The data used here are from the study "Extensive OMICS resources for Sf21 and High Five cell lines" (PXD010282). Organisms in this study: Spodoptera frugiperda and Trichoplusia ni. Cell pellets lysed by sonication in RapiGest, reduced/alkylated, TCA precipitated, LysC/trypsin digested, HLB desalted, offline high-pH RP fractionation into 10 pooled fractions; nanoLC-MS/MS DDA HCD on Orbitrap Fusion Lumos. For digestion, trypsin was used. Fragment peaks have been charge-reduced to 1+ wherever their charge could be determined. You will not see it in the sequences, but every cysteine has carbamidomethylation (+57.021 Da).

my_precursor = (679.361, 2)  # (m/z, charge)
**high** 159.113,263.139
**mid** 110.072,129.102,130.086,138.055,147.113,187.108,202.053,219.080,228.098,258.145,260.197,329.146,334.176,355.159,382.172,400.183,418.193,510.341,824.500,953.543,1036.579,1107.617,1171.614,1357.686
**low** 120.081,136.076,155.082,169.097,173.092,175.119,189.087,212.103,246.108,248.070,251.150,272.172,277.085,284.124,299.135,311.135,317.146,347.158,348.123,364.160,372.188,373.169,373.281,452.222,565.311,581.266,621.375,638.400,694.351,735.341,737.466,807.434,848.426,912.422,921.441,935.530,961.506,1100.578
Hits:
  SVAM[Oxidation]ESVQHLLK	confident, 99%
Modified residues: oxidation on M4; Elemental formula: C58H100N16O19S; Monoisotopic mass: 1356.7071 Da; Cleavages seen: 10 of 11; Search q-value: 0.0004; Residues whose order the peaks leave open: S1-V2
Peaks accounted for: 110.072 [Imm-H] | 129.102 [y1-H2O+] | 130.086 [y1-NH3+] | 147.113 [y1+] | 159.113 [a2+] | 169.097 [b2-H2O+] | 187.108 [b2+] | 258.145 [b3+] | 260.197 [y2+] | 348.123 [int AM[Oxidation]E] | 373.281 [y3+] | 510.341 [y4+] | 621.375 [y5-NH3+] | 638.400 [y5+] | 737.466 [y6+] | 824.500 [y7+] | 921.441 [b9-CH4SO+] | 935.530 [y8-H2O+] | 953.543 [y8+] | 1036.579 [y9-CH4SO+] | 1100.578 [y9+] | 1107.617 [y10-CH4SO+] | 1171.614 [y10+]